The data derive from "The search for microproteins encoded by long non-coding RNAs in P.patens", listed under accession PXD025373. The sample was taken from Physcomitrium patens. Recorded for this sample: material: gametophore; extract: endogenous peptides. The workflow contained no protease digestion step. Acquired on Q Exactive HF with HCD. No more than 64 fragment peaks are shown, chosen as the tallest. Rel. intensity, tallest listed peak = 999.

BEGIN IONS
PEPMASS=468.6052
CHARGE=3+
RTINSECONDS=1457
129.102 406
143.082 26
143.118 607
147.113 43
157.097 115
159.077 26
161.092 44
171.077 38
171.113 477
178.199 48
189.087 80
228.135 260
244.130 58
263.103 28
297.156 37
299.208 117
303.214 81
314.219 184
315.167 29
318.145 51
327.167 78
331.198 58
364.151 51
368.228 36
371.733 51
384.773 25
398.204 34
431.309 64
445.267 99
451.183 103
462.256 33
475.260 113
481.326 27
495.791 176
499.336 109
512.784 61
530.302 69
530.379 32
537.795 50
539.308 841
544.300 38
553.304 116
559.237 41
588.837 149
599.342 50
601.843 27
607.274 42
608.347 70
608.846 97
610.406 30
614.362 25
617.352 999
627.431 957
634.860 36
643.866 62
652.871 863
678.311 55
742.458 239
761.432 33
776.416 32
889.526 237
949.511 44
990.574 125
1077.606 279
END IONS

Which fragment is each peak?
  129.10 y(1)-H2O
  143.12 a(2)
  147.11 y(1)
  157.10 internal GV
  161.09 internal ST-CO
  171.08 internal ST-H2O
  171.11 b(2)
  189.09 internal ST
  228.14 b(3)
  244.13 internal GVS
  263.10 internal FD
  303.21 y(2)
  314.22 y(5)^2
  315.17 internal AGVS
  364.15 internal TFD
  371.73 y(6)^2
  431.31 y(3)
  445.27 y(7)^2
  451.18 internal STFD
  481.33 internal PVKR
  495.79 y(8)^2
  530.30 y(9)-H2O^2
  530.38 y(4)
  539.31 y(9)^2
  588.84 y(10)^2
  608.35 y(11)-H2O^2
  608.85 y(11)-H2O^2 iso1
  610.41 y(5)-NH3
  617.35 y(11)^2
  627.43 y(5)
  643.87 y(12)-H2O^2
  652.87 y(12)^2
  742.46 y(6)
  889.53 y(7)
  990.57 y(8)
  1077.61 y(9)

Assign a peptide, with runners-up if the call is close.
* VAGVSTFDPVKRK (0.99)